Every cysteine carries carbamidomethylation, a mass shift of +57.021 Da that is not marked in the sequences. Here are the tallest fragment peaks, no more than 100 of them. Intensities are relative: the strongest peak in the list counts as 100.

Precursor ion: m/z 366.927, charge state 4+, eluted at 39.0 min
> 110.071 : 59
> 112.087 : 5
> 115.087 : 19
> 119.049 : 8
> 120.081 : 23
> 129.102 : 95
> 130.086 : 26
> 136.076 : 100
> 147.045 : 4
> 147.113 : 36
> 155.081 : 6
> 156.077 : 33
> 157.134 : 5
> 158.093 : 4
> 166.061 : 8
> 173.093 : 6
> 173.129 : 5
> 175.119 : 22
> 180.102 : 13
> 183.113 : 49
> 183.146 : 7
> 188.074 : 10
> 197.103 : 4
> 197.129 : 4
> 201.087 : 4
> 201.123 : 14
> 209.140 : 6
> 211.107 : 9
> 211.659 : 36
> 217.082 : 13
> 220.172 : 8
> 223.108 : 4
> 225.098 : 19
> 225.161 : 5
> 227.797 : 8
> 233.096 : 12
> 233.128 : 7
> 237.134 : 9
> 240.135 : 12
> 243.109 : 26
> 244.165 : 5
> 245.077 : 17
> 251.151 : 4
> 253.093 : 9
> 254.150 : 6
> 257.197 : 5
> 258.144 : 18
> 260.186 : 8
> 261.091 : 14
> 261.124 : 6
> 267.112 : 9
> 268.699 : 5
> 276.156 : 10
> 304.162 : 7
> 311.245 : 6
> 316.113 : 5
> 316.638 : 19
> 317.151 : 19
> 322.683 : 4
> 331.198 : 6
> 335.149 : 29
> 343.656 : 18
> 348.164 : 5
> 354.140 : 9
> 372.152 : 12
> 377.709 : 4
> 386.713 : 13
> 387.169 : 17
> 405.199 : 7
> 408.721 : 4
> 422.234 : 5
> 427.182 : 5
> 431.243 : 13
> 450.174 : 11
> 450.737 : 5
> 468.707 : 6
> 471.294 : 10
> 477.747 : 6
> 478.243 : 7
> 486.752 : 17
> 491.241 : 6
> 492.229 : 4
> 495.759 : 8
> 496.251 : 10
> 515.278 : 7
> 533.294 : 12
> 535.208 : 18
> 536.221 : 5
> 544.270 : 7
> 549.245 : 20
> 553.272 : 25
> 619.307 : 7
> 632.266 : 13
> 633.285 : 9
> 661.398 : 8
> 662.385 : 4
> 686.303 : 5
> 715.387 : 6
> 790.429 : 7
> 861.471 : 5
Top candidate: MEVDEAEKKEEK
Probability: 0.99
Other candidates: none in contention
Molecular formula: C60H101N15O25S
Monoisotopic mass: 1463.6814 Da
Matched intensity: 26%
Bond coverage: 10 of 11
Protein match: 26S proteasome non-ATPase regulatory subunit 1 (Psmd1, Q3TXS7)
Residues: 854-865
Species: Mus musculus
Observed mass: 1463.679 Da
Residues whose order the peaks leave open: M1-E2
Fragment annotation: 129.10 y1-H2O+, 130.09 y1-NH3+, 147.11 y1+, 233.10 a2+, 258.14 y2-H2O+, 261.09 b2+, 276.16 y2+, 322.68 y5-NH3++, 331.20 y5++, 386.71 y6-H2O++, 405.20 y3+, 422.23 y7-H2O++, 431.24 y7++, 486.75 y8-H2O++, 495.76 y8++, 515.28 y4-H2O+, 533.29 y4+, 544.27 y9-H2O++, 553.27 y9++, 790.43 y6+, 861.47 y7+

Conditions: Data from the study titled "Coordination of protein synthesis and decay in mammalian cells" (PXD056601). Biological source: Mus musculus. The proteins were cleaved with trypsin. Acquisition: HCD on Orbitrap Exploris 480.